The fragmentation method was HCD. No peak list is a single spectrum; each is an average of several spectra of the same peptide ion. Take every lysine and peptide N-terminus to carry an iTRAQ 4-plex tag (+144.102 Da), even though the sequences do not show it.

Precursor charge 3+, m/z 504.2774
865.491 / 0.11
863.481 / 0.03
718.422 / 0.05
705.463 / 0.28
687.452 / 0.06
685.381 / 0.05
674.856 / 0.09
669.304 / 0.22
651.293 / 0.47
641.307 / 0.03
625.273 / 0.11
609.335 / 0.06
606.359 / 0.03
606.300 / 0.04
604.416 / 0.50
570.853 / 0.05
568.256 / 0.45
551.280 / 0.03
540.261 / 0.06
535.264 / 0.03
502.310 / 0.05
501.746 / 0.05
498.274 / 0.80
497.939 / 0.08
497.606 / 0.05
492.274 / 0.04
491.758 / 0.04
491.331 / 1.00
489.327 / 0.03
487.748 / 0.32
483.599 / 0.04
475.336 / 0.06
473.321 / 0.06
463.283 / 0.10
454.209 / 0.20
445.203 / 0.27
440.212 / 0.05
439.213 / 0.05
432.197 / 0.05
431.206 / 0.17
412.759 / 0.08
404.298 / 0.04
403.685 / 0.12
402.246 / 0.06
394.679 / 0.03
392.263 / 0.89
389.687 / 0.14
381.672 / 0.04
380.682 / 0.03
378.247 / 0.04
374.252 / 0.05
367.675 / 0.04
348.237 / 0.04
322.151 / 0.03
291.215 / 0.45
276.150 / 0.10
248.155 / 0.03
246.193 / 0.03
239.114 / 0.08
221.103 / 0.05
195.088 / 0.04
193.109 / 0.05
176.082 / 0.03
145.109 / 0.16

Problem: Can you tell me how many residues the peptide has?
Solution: Residues: 10.

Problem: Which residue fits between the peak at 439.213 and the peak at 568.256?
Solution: The spacing of 129.043 matches glutamate (E), whose residue mass is 129.043.

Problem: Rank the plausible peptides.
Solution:
- MYETHTIVTK	secure, 99%

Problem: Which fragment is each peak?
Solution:
mz,ion
145.109,tag ion
221.103,internal TH-H2O
239.114,internal TH
248.155,a1
276.150,b1
291.215,y1
374.252,y2-H2O
392.263,y2
394.679,b5-H2O++
403.685,b5++
412.759,y6-H2O++
439.213,b2
445.203,b6-H2O++
454.209,b6++
463.283,y7-H2O++
473.321,y3-H2O
491.331,y3
498.274,precursor-H2O+++
501.746,b7-H2O++
540.261,a3
551.280,b8-H2O++
568.256,b3
604.416,y4
609.335,y9-H2O++
641.307,a4
651.293,b4-H2O
669.304,b4
687.452,y5-H2O
705.463,y5